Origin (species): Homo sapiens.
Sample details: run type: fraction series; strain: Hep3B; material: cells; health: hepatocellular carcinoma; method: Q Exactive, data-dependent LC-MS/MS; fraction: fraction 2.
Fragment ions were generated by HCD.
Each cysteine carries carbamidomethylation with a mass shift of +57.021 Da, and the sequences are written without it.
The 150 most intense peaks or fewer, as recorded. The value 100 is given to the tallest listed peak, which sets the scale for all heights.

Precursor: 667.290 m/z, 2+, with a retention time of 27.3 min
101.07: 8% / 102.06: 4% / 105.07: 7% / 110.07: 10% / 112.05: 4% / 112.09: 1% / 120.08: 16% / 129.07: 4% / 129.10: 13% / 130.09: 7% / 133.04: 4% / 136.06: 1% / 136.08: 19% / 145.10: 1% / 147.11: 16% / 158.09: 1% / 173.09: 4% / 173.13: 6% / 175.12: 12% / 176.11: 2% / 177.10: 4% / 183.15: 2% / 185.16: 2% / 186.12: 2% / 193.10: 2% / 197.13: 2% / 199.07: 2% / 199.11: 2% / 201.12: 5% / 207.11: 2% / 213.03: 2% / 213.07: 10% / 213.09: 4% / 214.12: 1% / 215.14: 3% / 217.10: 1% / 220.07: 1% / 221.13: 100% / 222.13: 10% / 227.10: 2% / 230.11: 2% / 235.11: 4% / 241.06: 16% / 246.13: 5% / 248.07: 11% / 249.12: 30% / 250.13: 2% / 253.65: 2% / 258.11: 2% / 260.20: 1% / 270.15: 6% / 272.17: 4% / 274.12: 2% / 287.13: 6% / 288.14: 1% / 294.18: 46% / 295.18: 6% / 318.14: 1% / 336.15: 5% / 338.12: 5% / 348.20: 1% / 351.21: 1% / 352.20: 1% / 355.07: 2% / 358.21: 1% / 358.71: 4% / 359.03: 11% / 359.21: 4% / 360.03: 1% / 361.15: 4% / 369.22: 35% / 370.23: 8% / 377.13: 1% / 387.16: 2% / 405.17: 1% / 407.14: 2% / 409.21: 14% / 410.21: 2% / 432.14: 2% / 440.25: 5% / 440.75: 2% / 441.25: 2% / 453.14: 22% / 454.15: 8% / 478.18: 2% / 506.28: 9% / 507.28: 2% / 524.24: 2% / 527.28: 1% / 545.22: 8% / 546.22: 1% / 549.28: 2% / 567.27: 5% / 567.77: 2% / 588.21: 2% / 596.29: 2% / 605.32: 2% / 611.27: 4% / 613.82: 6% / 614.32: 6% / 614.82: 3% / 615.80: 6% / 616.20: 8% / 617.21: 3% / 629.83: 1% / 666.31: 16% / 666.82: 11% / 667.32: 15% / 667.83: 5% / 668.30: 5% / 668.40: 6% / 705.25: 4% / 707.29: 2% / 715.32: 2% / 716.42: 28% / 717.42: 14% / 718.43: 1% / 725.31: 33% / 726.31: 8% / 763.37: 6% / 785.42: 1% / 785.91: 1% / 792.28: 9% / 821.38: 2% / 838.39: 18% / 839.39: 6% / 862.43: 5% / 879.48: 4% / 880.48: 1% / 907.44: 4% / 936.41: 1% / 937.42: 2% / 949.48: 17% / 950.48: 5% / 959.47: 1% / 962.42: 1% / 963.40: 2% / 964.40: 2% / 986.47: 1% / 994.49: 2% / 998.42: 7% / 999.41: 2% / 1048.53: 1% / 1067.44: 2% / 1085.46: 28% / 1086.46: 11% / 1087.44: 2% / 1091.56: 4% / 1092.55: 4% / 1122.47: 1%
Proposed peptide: TFSCLGGSDN(+0.98)FK (confident)
Chemical formula: C57H84N14O21S
Monoisotopic mass: 1332.5656 Da
From protein: Prostaglandin E synthase 3 (PTGES3, Q15185)
Position in protein: 37-48
Neutral mass: 1332.565 Da
Ion assignments: 147.11 (y1+) | 294.18 (y2+) | 409.21 (y3+) | 524.24 (y4+) | 611.27 (y5+) | 725.31 (y7+) | 838.39 (y8+) | 998.42 (y9+) | 1085.46 (y10+) | 249.12 (b2+) | 336.15 (b3+) | 129.10 (y1-H2O+) | 130.09 (y1-NH3+) | 707.29 (y7-H2O+) | 1067.44 (y10-H2O+) | 318.14 (b3-H2O+) | 478.18 (b4-H2O+) | 221.13 (a2+) | 207.11 (int. FS-CO) | 217.10 (int. FS-H2O) | 220.07 (int. SC-CO) | 235.11 (int. FS) | 246.13 (int. CL-CO) | 248.07 (int. SC) | 274.12 (int. CL) | 361.15 (int. SCL) | 120.08 (Imm-F) | 133.04 (Imm-C(cam)) | 222.13 (a2+ isotope) | 250.13 (b2+ isotope) | 295.18 (y2+ isotope) | 410.21 (y3+ isotope) | 726.31 (y7+ isotope) | 839.39 (y8+ isotope) | 1086.46 (y10+ isotope)